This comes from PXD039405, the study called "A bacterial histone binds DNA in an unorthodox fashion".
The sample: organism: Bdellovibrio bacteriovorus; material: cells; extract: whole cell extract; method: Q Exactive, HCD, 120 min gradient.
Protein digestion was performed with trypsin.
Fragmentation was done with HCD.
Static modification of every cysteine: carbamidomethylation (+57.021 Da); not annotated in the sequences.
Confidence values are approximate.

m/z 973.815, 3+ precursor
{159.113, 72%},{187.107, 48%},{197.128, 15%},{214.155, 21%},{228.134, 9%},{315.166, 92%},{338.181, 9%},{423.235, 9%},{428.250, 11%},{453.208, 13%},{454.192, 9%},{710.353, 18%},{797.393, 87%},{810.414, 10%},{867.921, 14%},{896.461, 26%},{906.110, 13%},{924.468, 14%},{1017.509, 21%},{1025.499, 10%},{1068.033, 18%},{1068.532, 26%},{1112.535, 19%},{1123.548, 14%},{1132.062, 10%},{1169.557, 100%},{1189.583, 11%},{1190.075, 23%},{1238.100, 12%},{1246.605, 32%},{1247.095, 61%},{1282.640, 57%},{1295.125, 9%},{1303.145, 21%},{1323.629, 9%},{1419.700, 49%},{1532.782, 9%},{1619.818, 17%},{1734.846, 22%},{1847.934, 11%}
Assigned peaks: y3 = 423.24 | y6 = 797.39 | y7 = 896.46 | y8 = 1025.50 | y9 = 1112.54 | y10 = 1169.56 | y11 = 1282.64 | y12 = 1419.70 | y12++ = 710.35 | y13 = 1532.78 | y14 = 1619.82 | y14++ = 810.41 | y15 = 1734.85 | y15++ = 867.92 | y16 = 1847.93 | y16++ = 924.47 | y17++ = 1017.51 | y18++ = 1068.03 | y19++ = 1132.06 | y20++ = 1189.58 | y21++ = 1246.61 | y22++ = 1303.15 | b2 = 187.11 | b3 = 315.17 | b4 = 428.25 | y19-NH3++ = 1123.55 | a2 = 159.11 | int. VP = 197.13 | int. VQ = 228.13 | int. SLH = 338.18 | int. DSLH = 453.21 | y18++ 13C = 1068.53 | y20++ 13C = 1190.08
Likeliest peptide: SVQINDQTWIDSLHLGSEVPNYFTR
Conf.: 99%
PTMs: none; Formula: C130H195N35O42; Matched intensity: 87%; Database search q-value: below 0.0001; Observed mass: 2918.423 Da; Residues the ladder does not order: S1-V2, P20-Y22, F23-R25